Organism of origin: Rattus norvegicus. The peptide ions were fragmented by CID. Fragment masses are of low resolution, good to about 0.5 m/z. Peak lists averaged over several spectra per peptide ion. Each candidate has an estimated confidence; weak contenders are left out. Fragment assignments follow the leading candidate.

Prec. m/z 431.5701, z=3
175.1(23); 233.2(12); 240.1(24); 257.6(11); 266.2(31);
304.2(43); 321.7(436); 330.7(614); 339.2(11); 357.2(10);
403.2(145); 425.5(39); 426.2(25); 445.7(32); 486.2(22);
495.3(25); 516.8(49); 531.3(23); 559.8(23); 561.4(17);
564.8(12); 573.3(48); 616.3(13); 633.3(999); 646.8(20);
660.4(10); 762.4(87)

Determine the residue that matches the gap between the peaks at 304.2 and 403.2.
Measured gap 99.0 versus residue mass 99.1: a match to valine (V).

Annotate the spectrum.
y1 (175.1) | y2 (304.2) | y3 (403.2) | y4 (531.3) | y4++ (266.2) | y5 (660.4) | y5++ (330.7) | y8++ (516.8) | y9++ (573.3) | b5 (633.3) | b6 (762.4) | b7++ (445.7) | b8++ (495.3) | b9++ (559.8) | y5-H2O++ (321.7) | b8-H2O++ (486.2) | parent-H2O+++ (425.5)

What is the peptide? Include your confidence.
FLRTDEKVER
Confidence: confident, 99%

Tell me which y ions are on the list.
y1, y2, y3, y4, y5, y8 and y9.

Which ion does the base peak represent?
m/z 633.3 is labelled b5, which refers to the first 5 residues (FLRTD), charge 1+.

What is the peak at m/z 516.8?
m/z 516.8, ion y8++, the last 8 residues (RTDEKVER), charge 2+.

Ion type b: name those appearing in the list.
b5, b6, b7, b8 and b9.